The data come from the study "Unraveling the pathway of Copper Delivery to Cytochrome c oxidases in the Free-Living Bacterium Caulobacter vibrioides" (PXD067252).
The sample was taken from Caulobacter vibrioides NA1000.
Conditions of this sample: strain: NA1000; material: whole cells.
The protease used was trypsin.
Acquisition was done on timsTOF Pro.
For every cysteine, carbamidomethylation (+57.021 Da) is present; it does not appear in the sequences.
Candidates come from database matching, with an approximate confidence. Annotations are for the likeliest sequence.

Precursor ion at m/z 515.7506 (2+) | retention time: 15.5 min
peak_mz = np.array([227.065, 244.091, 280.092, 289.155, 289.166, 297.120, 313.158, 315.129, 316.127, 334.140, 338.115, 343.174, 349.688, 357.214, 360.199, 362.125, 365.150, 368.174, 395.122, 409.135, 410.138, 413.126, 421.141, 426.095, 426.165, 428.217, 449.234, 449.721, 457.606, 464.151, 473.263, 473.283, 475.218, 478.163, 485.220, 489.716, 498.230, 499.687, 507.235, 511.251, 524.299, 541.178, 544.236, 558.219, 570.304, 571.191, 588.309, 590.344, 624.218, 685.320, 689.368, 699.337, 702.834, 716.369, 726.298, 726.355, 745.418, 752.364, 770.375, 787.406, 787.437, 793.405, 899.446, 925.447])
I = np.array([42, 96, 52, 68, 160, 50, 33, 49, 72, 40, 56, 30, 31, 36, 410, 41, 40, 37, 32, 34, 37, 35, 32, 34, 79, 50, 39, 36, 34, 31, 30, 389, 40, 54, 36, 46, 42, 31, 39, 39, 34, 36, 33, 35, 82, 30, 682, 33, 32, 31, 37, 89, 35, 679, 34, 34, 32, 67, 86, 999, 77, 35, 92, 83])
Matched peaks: 227.065 (b2-NH3); 244.091 (b2); 297.120 (b3-H2O); 315.129 (b3); 343.174 (y3-NH3); 360.199 (y3); 426.165 (b4-NH3); 428.217 (internal AQDI); 449.234 (y8-H2O^2+); 449.721 (y8-NH3^2+); 473.283 (y4); 507.235 (p-NH3^2+); 558.219 (b5); 570.304 (y5-H2O); 588.309 (y5); 699.337 (y6-NH3); 716.369 (y6); 770.375 (y7-NH3); 787.406 (y7)
Proposed peptide: DQAQDIANR
Confidence: 99%
Other possibilities: none
Modified residues: none; Calculated mass: 1029.4839 Da; Matched intensity: 66%; Backbone bonds with an ion: 5 of 8; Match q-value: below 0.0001; Protein's organism: Caulobacter vibrioides; Neutral mass: 1029.487 Da; Order taken from the database: D1-Q2, A7-R9